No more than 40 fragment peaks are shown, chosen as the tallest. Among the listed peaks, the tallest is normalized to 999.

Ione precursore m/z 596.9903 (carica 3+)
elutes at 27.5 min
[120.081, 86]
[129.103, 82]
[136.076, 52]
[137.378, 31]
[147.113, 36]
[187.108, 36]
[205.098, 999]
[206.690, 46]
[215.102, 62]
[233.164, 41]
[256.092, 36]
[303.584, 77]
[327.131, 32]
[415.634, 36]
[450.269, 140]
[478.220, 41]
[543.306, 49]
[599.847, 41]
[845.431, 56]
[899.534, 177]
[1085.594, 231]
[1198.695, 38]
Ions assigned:
147.113: y1 +K
899.534: y7
450.269: y7 2+
1085.594: y9 +GE
543.306: y9 2+
1198.695: y10 +I
599.847: y10 2+
845.431: y15 2+
215.102: b2 +VD
129.103: y1-H2O
187.108: a2
120.081: immonium F
Possible sequences:
1) VDGTAFIGEPEEKLRK [0.90]
Precursor error: +4.1 ppm; Intensity explained: 43%; Bond coverage: 6 of 15; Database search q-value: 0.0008; From protein: DNA-directed RNA polymerase subunit beta (PF1564, Q8U0M3); Protein positions: 938-953; Taxon: Pyrococcus furiosus; Order not fixed by the main ion series: G3-F6, G8-E9, P10-R15

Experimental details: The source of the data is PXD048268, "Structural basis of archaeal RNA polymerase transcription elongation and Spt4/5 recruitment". Taxon: Pyrococcus furiosus. Experimental condition: material: His-tag affinity eluate from cell lysate; genotype: His-tagged rpoD (RNA polymerase subunit D); treatment: pulldown bait: His-tagged RNA polymerase; time: 12 hours growth; medium: half-strength SME with yeast extract, peptone, pyruvate; setting: 95 °C, anaerobic. The proteins had been digested by trypsin. Tandem mass spectra were obtained on Q Exactive HF.